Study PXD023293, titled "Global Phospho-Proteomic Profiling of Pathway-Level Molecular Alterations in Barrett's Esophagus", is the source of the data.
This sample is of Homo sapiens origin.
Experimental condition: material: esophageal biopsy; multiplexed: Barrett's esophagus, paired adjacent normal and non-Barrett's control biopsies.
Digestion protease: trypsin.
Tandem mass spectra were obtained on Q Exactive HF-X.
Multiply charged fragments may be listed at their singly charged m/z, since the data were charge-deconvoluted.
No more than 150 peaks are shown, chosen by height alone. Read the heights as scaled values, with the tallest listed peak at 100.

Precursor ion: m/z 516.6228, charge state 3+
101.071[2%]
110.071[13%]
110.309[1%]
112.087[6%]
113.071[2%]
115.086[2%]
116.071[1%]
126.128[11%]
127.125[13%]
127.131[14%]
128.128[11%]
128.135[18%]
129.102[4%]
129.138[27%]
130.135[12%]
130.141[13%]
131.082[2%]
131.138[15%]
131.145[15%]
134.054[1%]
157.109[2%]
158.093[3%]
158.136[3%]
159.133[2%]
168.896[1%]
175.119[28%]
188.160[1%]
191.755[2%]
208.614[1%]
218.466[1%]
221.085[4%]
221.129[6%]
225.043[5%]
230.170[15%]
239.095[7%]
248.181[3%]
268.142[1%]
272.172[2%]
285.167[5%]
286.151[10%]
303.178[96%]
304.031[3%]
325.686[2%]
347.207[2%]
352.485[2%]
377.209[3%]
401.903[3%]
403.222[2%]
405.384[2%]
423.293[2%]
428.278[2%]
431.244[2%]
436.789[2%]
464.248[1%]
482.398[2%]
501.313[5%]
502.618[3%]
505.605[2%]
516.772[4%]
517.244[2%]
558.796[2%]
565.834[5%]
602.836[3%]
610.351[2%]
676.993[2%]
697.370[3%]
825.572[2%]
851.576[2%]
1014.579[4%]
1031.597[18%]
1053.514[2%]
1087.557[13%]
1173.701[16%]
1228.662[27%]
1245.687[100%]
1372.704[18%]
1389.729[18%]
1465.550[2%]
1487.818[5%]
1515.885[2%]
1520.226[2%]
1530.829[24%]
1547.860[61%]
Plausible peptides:
  [+229.1629]-RK[+229.1629]EEEDQR (probable)
Calculated monoisotopic mass: 1546.8469 Da; Precursor mass error: -0.2 ppm; Protein match: Serine protease inhibitor Kazal-type 5 (SPINK5, Q9NQ38); Protein's organism: Homo sapiens; Neutral mass: 1546.847 Da
Marked peaks: 1245.687 b6, 303.178 y2, 1547.860 precursor, 175.119 y1, 129.138 reporter ion, 1228.662 b6-17, 128.135 reporter ion, 131.138 reporter ion, 131.145 reporter ion, 230.170 intact tag, 127.131 reporter ion, 130.141 reporter ion, 127.125 reporter ion, 130.135 reporter ion, 126.128 reporter ion, 128.128 reporter ion, 286.151 y2-17, 112.087 R-17 immonium, 565.834 b5(2+), 285.167 y2-18, 501.313 b4(2+), 158.093 y1-17, 157.109 y1-18, 428.278 b3-17(2+), 436.789 b3(2+), 101.071 Q immonium